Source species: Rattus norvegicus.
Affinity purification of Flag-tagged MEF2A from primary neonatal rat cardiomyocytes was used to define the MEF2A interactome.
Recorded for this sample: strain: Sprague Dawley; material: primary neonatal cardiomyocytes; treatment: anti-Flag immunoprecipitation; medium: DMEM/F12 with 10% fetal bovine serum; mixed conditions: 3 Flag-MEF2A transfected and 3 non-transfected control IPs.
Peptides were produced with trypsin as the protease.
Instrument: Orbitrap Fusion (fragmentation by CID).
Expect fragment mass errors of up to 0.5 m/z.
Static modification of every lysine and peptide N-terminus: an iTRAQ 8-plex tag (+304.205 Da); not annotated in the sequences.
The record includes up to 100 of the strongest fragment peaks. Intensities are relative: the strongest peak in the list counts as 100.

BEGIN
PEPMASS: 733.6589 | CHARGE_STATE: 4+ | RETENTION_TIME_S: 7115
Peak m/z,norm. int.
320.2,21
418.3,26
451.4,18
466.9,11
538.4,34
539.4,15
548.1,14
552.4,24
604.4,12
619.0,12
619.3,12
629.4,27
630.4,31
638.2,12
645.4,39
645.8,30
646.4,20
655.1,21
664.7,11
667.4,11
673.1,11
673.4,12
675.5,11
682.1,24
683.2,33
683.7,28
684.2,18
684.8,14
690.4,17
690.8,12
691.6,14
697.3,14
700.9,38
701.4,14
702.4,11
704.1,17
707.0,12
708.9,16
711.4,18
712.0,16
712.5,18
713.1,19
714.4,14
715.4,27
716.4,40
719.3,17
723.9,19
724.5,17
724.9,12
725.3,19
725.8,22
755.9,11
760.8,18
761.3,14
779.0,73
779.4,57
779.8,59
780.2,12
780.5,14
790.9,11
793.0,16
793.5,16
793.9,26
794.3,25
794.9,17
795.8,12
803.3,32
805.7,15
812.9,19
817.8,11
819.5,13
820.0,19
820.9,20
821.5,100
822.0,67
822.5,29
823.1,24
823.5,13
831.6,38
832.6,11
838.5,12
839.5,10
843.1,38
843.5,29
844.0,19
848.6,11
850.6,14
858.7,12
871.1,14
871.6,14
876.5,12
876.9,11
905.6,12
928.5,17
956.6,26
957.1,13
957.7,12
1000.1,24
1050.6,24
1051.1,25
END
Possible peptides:
- ISVAGVTSGN[Deamidated]VGYLAHAIHQVTK [60%]
- ISVAGVTSGNVGYLAHAIHQVTK via the M+1 peak [20%]
The 1 Da shift has two readings: isotope or deamidation.
Neutral mass: 2930.606 Da
Explained peaks for the leading candidate: 418.3 = b1, 451.4 = y1, 552.4 = y2, 604.4 = b3, 675.5 = b4, 755.9 = b13++, 779.4 = y4, 793.0 = y11++, 821.5 = y12++, 831.6 = b6, 832.6 = b6 M+1, 871.1 = y13++, 928.5 = y14++, 957.1 = y15++, 1051.1 = y17++